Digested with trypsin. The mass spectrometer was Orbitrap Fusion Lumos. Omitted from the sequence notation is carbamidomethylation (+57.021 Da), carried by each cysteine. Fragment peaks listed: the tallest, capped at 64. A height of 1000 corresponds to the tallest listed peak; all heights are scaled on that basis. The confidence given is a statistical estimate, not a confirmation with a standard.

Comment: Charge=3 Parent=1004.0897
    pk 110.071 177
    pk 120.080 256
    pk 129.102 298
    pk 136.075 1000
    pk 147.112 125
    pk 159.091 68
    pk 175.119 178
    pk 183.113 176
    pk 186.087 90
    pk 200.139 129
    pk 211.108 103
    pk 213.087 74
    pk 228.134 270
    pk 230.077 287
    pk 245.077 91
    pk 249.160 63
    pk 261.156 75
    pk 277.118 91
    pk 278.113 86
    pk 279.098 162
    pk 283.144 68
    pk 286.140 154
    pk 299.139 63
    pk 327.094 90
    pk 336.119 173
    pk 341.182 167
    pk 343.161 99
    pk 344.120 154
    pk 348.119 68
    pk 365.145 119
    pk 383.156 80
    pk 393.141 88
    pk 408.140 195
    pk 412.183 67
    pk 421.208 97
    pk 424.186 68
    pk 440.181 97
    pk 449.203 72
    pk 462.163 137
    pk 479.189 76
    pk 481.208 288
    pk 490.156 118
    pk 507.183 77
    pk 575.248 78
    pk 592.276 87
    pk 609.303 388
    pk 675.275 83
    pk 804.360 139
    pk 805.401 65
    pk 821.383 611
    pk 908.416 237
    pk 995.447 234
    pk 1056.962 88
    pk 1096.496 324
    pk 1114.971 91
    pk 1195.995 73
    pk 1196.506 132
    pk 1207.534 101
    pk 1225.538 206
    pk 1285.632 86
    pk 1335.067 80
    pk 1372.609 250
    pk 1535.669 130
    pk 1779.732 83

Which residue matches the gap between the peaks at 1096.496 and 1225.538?
Gap 129.042: glutamate (E), residue mass 129.043.

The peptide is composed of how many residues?
Its length is 26 residues.

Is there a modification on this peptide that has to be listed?
Yes, it carries dioxidation on M24.

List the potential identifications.
1. INDGGYYDGLYDEYFETSSPDKGM(diox)NK, probability 90%

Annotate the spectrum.
120.080 -> immonium F, 129.102 -> y1-18, 136.075 -> immonium Y, 147.112 -> y1, 200.139 -> a2, 211.108 -> b2-17, 213.087 -> internal PD, 228.134 -> b2, 230.077 -> internal ND, 245.077 -> internal DE, 261.156 -> y2, 277.118 -> internal FE, 278.113 -> internal GGY, 279.098 -> internal YD, 286.140 -> internal DGL, 336.119 -> internal YDG, 341.182 -> internal PDK, 343.161 -> b3, 344.120 -> internal NDGG, 383.156 -> b4-17, 393.141 -> internal DGGY, 408.140 -> internal YDE, 424.186 -> y3, 440.181 -> b5-17, 449.203 -> internal YDGL, 481.208 -> y4, 592.276 -> y5-17, 609.303 -> y5, 675.275 -> internal PDKGM(diox)N, 804.360 -> y7-17, 821.383 -> y7, 908.416 -> y8, 995.447 -> y9, 1056.962 -> y18(2+), 1096.496 -> y10, 1195.995 -> y20(2+), 1196.506 -> y20(2+) M+1, 1207.534 -> y11-18, 1225.538 -> y11, 1372.609 -> y12, 1535.669 -> y13, 1779.732 -> y15

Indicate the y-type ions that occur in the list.
y1, y2, y3, y4, y5, y7, y8, y9, y10, y11, y12, y13, y15, y18 and y20.

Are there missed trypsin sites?
The peptide has 1, after K22.

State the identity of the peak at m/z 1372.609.
The ion y12 accounts for m/z 1372.609: the last 12 residues (FETSSPDKGMNK), charge 1+.

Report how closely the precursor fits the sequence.
The expected m/z is 1004.0906, making the error -0.8 ppm.